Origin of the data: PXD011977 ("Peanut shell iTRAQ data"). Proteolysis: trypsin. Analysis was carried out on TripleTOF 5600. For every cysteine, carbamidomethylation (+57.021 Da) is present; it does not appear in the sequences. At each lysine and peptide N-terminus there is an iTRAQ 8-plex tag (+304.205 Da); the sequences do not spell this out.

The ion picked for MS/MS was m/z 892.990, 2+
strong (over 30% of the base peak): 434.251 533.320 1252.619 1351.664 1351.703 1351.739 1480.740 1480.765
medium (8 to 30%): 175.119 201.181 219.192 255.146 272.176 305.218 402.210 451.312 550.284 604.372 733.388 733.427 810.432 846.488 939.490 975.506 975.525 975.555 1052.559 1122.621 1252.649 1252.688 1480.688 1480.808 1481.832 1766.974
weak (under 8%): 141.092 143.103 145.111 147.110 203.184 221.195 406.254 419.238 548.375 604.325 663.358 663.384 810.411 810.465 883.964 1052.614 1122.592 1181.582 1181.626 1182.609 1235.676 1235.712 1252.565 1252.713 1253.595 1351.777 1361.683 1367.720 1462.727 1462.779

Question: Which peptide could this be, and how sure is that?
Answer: EVAELEFLMFPR (99%)

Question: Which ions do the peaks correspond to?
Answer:
y(1) 175.119
y(2)-NH3 255.146
y(2) 272.176
y(3)-NH3 402.210
a(1) 406.254
y(3) 419.238
b(1) 434.251
b(2) 533.320
y(4) 550.284
b(3) 604.372
y(5) 663.358
y(6) 810.432
b(5) 846.488
parent-H2O^2 883.964
y(7) 939.490
b(6) 975.525
y(8) 1052.559
b(7) 1122.592
y(9) 1181.582
b(8) 1235.676
y(10) 1252.649
y(11) 1351.703

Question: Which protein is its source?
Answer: glycine--tRNA ligase (Ahy_A04g017085, A0A445D9W9), residues 358 to 369.

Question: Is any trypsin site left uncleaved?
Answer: No missed cleavages.